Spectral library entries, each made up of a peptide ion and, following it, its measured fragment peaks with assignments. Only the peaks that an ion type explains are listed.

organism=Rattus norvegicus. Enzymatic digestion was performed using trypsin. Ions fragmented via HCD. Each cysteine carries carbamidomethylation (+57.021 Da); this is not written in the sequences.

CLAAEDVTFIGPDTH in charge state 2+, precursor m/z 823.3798
> 133.0433 116 a1
> 156.0770 119 y1
> 246.1277 861 a2
> 257.1243 154 y2
> 274.1219 617 b2
> 345.1595 784 b3
> 416.1963 198 b4
> 469.2039 250 y4
> 508.2128 73 y5-H2O
> 526.2265 1000 y5
> 545.2385 88 b5
> 639.3101 262 y6
> 660.2632 82 b6
> 759.3384 68 b7
> 786.3763 244 y7
> 887.4261 383 y8
> 986.4963 134 y9
> 1101.5217 246 y10
> 1230.5636 258 y11
> 1301.6016 288 y12
> 1372.6372 357 y13
Confidence: 99%

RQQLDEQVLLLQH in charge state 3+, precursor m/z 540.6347
> 101.0715 245 Q immonium
> 102.0555 165 E immonium
> 110.0717 133 H immonium
> 156.0768 706 y1
> 185.1651 264 int(VL-CO)
> 199.1807 225 int(LL-CO)
> 213.1602 314 int(VL)
> 227.1755 189 int(LL)
> 245.0771 211 int(DE)
> 266.1242 142 y2-H2O
> 267.1070 181 y2-NH3
> 284.1360 261 y2
> 285.1682 101 b2
> 321.1716 154 b5^2
> 326.2439 208 int(VLL)
> 385.6933 194 b6^2
> 397.2192 536 y3
> 413.2259 438 b3
> 449.7201 141 b7^2
> 499.2569 211 b8^2
> 510.3041 686 y4
> 526.3094 415 b4
> 623.3879 901 y5
> 641.3368 601 b5
> 722.4550 313 y6
> 770.3799 421 b6
> 898.4381 1000 b7
> 997.5067 333 b8
Confidence: 99%